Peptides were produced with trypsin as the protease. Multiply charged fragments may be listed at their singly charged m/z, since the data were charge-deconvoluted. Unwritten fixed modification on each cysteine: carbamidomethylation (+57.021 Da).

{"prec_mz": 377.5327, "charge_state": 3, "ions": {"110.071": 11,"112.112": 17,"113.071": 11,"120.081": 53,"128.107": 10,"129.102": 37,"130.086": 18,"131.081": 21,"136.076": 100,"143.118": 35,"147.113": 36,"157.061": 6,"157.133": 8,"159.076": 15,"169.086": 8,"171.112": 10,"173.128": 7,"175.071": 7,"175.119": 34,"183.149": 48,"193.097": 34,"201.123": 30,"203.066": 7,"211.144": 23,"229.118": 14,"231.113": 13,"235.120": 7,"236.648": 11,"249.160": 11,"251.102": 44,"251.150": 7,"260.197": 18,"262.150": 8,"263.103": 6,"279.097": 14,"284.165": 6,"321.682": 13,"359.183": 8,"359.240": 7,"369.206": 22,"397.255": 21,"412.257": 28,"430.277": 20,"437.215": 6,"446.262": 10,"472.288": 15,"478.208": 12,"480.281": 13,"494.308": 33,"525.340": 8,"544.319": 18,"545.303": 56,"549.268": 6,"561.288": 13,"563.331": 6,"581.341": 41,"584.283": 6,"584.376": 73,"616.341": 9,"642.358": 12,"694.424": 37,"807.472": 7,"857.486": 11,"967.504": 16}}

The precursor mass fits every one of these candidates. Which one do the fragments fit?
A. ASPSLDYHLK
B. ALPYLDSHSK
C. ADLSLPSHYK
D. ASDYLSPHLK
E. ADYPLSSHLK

D, which is ASDYLSPHLK.

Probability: 99%
Fragment assignments: 110.071: H immonium, 129.102: y1-H2O, 130.086: y1-NH3, 131.081: a2, 136.076: Y immonium, 147.113: y1, 159.076: b2, 260.197: y2, 397.255: y3, 494.308: y4, 563.331: y5-H2O, 581.341: y5, 694.424: y6, 857.486: y7